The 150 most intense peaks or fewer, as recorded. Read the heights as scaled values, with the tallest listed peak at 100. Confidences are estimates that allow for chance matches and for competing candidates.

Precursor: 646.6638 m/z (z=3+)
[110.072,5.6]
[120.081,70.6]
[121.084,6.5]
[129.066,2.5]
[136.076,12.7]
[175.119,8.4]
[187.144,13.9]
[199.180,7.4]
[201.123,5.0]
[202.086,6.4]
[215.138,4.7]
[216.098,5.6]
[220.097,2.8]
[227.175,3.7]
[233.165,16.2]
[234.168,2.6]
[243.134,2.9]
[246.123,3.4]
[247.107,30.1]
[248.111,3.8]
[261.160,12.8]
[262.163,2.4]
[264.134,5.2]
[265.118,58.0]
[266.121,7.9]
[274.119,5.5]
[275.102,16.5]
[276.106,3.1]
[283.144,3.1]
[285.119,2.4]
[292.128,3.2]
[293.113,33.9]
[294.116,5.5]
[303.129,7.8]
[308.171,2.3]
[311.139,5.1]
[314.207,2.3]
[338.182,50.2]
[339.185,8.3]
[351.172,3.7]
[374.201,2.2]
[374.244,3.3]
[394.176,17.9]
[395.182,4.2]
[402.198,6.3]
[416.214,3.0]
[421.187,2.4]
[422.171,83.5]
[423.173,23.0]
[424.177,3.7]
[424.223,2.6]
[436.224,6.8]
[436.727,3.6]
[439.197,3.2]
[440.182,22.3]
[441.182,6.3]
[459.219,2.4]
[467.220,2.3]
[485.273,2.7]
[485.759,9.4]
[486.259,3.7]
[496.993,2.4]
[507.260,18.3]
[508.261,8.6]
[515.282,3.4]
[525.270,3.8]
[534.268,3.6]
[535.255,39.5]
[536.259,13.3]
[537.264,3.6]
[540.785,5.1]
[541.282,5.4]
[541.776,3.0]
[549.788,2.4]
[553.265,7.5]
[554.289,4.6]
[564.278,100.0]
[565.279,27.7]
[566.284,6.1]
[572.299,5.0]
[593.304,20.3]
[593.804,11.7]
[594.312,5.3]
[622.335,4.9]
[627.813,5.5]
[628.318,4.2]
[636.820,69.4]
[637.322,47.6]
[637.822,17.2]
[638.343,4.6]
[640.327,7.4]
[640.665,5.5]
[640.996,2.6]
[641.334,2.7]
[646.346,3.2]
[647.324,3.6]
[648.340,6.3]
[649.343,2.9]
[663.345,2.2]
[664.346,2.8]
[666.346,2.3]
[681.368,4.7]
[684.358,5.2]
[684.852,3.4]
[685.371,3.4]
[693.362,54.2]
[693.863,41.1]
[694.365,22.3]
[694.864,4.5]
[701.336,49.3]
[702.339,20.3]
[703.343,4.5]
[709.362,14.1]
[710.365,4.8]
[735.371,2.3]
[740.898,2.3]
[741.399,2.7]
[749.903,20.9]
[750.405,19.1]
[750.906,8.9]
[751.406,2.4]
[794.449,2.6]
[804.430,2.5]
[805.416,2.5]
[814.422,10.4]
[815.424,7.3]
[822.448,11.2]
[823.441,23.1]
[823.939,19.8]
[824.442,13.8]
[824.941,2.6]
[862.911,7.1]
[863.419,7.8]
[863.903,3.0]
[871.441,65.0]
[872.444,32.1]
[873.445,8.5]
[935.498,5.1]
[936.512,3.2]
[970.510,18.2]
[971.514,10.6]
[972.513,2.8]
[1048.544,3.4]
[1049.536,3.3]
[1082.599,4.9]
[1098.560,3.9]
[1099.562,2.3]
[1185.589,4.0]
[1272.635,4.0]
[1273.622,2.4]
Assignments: 175.119 y1 | 338.182 y2 | 467.220 y3 | 564.278 y4 | 701.336 y5 | 351.172 y5^2 | 814.422 y6 | 871.441 y7 | 436.224 y7^2 | 970.510 y8 | 485.759 y8^2 | 1098.560 y9 | 549.788 y9^2 | 593.304 y10^2 | 1272.635 y11 | 636.820 y11^2 | 693.362 y12^2 | 749.903 y13^2 | 823.441 y14^2 | 293.113 b2 | 440.182 b3 | 553.265 b4 | 666.346 b5 | 540.785 y9-18^2 | 627.813 y11-18^2 | 684.358 y12-18^2 | 740.898 y13-18^2 | 275.102 b2-18 | 422.171 b3-18 | 535.255 b4-18 | 648.340 b5-18 | 735.371 b6-18 | 265.118 a2 | 525.270 a4 | 199.180 LL-28 internal | 201.123 LS internal | 216.098 SQ internal | 227.175 LL internal | 233.165 FL-28 internal | 261.160 FL internal | 283.144 YF-28 internal | 285.119 SSQ-18 internal | 303.129 SSQ internal | 308.171 GLH internal | 311.139 YF internal | 314.207 LLS internal | 374.244 FLL internal | 402.198 SSQV internal | 416.214 LSSQ internal | 424.223 YFL internal | 110.072 Imm-H | 120.081 Imm-F | 136.076 Imm-Y | 121.084 Imm-F+i | 234.168 FL-28 internal+i | 262.163 FL internal+i | 266.121 a2+i | 276.106 b2-18+i | 294.116 b2+i | 339.185 y2+i | 423.173 b3-18+i | 424.177 b3-18+2i | 436.727 y7^2+i | 441.182 b3+i | 486.259 y8^2+i | 536.259 b4-18+i | 537.264 b4-18+2i | 541.282 y9-18^2+i | 565.279 y4+i | 566.284 y4+2i | 593.804 y10^2+i | 628.318 y11-18^2+i | 637.322 y11^2+i | 637.822 y11^2+2i | 649.343 b5-18+i | 693.863 y12^2+i | 694.365 y12^2+2i | 694.864 y12^2+3i | 702.339 y5+i | 703.343 y5+2i | 741.399 y13-18^2+i | 750.405 y13^2+i | 750.906 y13^2+2i | 751.406 y13^2+3i | 815.424 y6+i | 823.939 y14^2+i | 824.442 y14^2+2i | 824.941 y14^2+3i | 872.444 y7+i | 873.445 y7+2i | 971.514 y8+i | 972.513 y8+2i | 1099.562 y9+i
Interpretation: Q[Deamidated]YFLLSSQVGLHPEYR, 0.99
Cleavages seen: 14 of 15
Protein match: Exostosin-2 (EXT2, Q93063)
Location: 251-266
Taxon: Homo sapiens
Stretches of unproven order: Q1-Y2

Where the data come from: This sample is of Homo sapiens origin. Digest: trypsin. Spectra were acquired by HCD fragmentation.